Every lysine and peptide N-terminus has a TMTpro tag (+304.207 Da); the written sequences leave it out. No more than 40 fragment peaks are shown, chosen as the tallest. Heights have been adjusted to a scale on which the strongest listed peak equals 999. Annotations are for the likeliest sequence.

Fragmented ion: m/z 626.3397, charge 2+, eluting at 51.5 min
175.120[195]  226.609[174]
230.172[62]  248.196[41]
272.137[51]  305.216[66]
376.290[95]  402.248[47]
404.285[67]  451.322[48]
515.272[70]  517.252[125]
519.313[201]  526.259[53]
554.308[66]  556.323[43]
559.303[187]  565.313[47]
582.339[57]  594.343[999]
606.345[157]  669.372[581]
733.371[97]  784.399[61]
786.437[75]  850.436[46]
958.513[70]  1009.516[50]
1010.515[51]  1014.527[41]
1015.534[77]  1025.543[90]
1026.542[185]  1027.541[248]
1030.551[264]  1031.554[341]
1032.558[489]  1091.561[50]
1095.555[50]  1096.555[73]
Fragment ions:
175.120: y1+
402.248: y3+
733.371: y6+
404.285: b1+
519.313: b2+
606.345: b3+
850.436: b5+
272.137: y2-NH3+
582.339: y5-CH4SO+
669.372: y6-CH4SO+
784.399: y7-CH4SO+
786.437: b5-CH4SO+
376.290: a1+
594.343: p-CH4SO++
305.216: cleaved tag
Peptide: VDSPM[Oxidation]LNR
Confidence: 0.99
Elemental formula: C46[13C]7H91N13[15N]2O17S
Matched intensity: 48%
Bond coverage: 5 of 7
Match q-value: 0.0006
Protein match: Serine/threonine-protein kinase BRSK2 (Brsk2, Q69Z98)
Residues: 366-373
Residues whose order the peaks leave open: P4-M5, L6-N7

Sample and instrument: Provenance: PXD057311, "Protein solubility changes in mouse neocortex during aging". Sample: Mus musculus. The study examines how protein solubility changes in mouse neocortex during aging, profiling the insoluble proteome (insolubilome) as a readout of proteostasis. Neocortex tissue fractions from mice of different ages were labelled with 18-plex TMT, pooled and fractionated, so every run contains all conditions. The sample: run type: fraction series; material: neocortex; fraction: basic pH fraction 64. The protease used was trypsin. Tandem mass spectra were obtained on Orbitrap Exploris 480 by means of HCD fragmentation.